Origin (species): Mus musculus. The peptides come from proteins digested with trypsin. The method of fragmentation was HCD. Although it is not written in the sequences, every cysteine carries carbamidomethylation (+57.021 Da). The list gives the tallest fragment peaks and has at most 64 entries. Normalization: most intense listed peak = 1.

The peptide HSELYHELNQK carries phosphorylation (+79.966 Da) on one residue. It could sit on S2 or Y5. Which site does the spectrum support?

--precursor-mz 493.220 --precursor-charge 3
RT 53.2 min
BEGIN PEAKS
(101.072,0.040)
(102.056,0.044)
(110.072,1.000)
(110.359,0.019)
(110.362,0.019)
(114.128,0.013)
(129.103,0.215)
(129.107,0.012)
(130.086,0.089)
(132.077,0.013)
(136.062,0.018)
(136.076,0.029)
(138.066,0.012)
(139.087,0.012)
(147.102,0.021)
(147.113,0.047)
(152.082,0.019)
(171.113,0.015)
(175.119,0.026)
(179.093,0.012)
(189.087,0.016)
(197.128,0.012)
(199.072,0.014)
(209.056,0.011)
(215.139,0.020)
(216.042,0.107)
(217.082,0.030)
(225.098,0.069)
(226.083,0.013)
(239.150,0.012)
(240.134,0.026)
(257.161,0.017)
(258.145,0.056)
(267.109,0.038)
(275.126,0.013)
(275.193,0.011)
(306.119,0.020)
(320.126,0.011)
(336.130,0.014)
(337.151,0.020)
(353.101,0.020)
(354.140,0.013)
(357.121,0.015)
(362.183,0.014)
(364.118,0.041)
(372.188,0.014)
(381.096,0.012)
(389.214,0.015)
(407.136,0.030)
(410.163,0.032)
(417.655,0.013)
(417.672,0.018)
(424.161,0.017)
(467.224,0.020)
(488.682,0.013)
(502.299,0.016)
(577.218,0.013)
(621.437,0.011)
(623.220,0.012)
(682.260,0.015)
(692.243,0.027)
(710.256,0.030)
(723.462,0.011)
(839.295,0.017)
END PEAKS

A modification at Y5 accounts for b_2 at 225.098, b_3 at 354.140 and b_4 at 467.224, whereas one at S2 does not. The modified site is Y5, giving HSELY[Phospho]HELNQK.

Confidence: confident
Matched peaks: y_1 (147.113) | y_3 (389.214) | y_4 (502.299) | b_2 (225.098) | b_3 (354.140) | b_4 (467.224) | b_5 (710.256) | b_6^2+ (424.161) | b_7^2+ (488.682) | y_1-H2O (129.103) | y_1-NH3 (130.086) | y_2-H2O (257.161) | y_2-NH3 (258.145) | y_3-NH3 (372.188) | b_3-H2O (336.130) | b_5-H2O (692.243) | a_5 (682.260) | SE-CO internal (189.087) | SE-H2O internal (199.072) | SE internal (217.082) | HE internal (267.109) | Y[Phospho]H-CO internal (353.101) | LY[Phospho] internal (357.121) | Y[Phospho]H internal (381.096) | ELY[Phospho]H internal (623.220) | imm(Q) (101.072) | imm(E) (102.056) | imm(H) (110.072) | imm(Y) (136.076) | imm(Y(ph)) (216.042)